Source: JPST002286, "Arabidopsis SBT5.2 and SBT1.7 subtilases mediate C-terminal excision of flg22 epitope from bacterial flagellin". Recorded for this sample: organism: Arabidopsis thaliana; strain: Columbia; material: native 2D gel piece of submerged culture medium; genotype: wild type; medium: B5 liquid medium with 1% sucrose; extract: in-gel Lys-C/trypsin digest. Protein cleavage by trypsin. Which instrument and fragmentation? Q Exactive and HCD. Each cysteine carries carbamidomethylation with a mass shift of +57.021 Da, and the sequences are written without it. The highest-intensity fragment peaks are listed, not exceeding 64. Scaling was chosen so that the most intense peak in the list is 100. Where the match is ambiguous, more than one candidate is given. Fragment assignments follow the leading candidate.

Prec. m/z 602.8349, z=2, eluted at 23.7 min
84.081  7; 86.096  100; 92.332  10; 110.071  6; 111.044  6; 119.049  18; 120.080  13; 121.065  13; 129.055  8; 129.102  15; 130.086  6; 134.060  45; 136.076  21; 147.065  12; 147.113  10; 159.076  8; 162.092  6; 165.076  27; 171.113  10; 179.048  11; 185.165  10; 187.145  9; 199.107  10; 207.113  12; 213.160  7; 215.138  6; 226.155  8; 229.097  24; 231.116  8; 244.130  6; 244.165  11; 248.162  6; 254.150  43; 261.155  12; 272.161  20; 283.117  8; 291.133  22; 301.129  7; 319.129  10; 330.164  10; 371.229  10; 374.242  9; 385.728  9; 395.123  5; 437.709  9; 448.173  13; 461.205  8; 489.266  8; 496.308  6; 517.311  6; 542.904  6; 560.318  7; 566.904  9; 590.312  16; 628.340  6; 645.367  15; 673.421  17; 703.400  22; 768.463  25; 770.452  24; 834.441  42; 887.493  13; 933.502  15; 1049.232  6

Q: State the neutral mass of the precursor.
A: 1203.655 Da, where the mass equals 2 times (m/z − 1.00728).

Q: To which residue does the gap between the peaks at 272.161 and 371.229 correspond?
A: The gap is 99.068, which matches valine (V), residue mass 99.068.

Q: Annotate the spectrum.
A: 84.081 immonium K-NH3 | 86.096 immonium L/I | 129.102 y1-H2O | 130.086 y1-NH3 | 147.113 y1 | 159.076 b2 | 244.130 y2-NH3 | 244.165 a3 | 254.150 b3-H2O | 261.155 y2 | 272.161 b3 | 330.164 int ITD | 371.229 b4 | 374.242 y3 | 461.205 int MITD | 489.266 y4 | 590.312 y5 | 703.400 y6 | 834.441 y7 | 933.502 y8

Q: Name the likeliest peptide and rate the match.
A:
#1 GTIVMITDLNK	0.99